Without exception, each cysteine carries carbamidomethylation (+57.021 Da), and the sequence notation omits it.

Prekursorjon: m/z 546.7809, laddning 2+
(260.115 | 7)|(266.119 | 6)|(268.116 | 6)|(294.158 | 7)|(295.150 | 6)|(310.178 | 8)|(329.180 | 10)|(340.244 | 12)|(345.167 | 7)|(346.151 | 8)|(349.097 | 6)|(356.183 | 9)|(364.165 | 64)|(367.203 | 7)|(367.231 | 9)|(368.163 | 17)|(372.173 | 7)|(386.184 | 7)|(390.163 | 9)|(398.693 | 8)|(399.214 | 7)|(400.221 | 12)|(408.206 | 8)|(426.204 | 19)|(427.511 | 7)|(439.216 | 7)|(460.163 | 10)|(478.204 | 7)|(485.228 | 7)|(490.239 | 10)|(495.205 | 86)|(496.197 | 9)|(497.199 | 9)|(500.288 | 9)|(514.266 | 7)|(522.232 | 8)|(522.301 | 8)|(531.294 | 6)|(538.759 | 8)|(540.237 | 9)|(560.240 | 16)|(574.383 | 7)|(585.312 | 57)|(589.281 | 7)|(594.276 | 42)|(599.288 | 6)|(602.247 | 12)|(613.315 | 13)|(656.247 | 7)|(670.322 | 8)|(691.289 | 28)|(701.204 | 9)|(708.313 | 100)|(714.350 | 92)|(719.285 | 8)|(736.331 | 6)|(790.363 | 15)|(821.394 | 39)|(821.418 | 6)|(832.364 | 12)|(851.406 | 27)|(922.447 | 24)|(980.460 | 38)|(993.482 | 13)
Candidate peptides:
1. VATINVMCGK - 99%
Formula: C45H81N13O14S2; Share of listed intensity explained: 41%; Bond coverage: 7 of 9; Observed mass: 1091.547 Da; Order not shown by the fragments: C8-K10
Identified fragments: 329.180 int. TIN; 346.151 y6-NH3++; 349.097 int. MCG; 364.165 y3+; 367.231 b4-H2O+; 400.221 int. ATIN; 495.205 y4+; 594.276 y5+; 691.289 y6-NH3+; 708.313 y6+; 821.394 y7+; 922.447 y8+; 993.482 y9+

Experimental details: Digestion was done with trypsin. The instrument in this experiment was timsTOF Pro.